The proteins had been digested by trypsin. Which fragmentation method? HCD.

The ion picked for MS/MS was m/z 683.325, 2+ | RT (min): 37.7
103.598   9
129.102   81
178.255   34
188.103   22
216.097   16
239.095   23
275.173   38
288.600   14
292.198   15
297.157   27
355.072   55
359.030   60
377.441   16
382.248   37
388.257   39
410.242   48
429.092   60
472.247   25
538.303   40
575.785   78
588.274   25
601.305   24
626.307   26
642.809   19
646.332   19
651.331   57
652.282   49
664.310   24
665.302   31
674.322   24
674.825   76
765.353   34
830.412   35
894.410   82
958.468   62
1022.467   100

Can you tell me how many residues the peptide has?
A total of 11 residues.

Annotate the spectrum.
y5 = 652.282, y6 = 765.353, y7 = 894.410, y8 = 1022.467, y9^2+ = 575.785, y10^2+ = 626.307, b2 = 216.097, b4 = 472.247, b5 = 601.305, y5-CH4SO = 588.274, y7-CH4SO = 830.412, y8-CH4SO = 958.468, a2 = 188.103, precursor-CH4SO^2+ = 651.331, precursor-H2O^2+ = 674.322, precursor-NH3^2+ = 674.825

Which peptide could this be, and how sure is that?
NTKQEISEM[+15.9949]NR
Est. probability: 99%

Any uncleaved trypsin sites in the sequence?
1 missed, following K3.

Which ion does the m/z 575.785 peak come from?
The ion y9^2+ accounts for m/z 575.785: the last 9 residues (KQEISEMNR), charge 2+.

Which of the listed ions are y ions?
y5, y6, y7, y8, y9 and y10.